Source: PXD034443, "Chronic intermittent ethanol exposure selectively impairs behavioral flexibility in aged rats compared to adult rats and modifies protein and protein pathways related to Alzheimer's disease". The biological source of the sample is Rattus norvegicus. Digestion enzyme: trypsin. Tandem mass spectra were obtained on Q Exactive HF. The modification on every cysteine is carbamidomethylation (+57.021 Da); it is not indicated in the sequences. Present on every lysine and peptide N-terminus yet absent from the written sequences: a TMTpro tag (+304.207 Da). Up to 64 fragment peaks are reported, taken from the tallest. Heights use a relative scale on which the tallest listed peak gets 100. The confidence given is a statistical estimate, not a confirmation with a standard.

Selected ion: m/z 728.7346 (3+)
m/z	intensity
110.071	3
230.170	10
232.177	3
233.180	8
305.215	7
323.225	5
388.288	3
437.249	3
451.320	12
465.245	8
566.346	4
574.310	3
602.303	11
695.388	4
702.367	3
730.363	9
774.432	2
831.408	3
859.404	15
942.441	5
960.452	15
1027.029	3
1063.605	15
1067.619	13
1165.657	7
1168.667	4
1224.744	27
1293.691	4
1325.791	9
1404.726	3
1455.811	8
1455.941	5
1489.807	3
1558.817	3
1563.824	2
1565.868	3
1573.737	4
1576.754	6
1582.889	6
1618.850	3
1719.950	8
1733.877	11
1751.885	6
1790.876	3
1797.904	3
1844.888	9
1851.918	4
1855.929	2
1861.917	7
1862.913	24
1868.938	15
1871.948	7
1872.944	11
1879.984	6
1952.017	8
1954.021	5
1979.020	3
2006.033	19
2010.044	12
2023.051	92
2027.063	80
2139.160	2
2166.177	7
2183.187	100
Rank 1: CHQETPKEDK, 99%
PTMs: only the fixed ones; Molecular formula: C75[13C]21H157N19[15N]6O29S; Calculated monoisotopic mass: 2183.1826 Da; Error: -0.3 ppm; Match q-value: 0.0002; From protein: Glutamate receptor ionotropic, delta-1 (Grid1, Q62640)
Fragment matches: 451.320 y1 | 566.346 y2 | 695.388 y3 | 1224.744 y5 | 1325.791 y6 | 1582.889 y8 | 1719.950 y9 | 465.245 b1 | 602.303 b2 | 730.363 b3 | 859.404 b4 | 960.452 b5 | 1489.807 b7 | 1618.850 b8 | 1733.877 b9 | 1565.868 y8-17 | 942.441 b5-18 | 437.249 a1 | 574.310 a2 | 702.367 a3 | 831.408 a4 | 774.432 int PKED | 110.071 imm(H) | 305.215 whole tag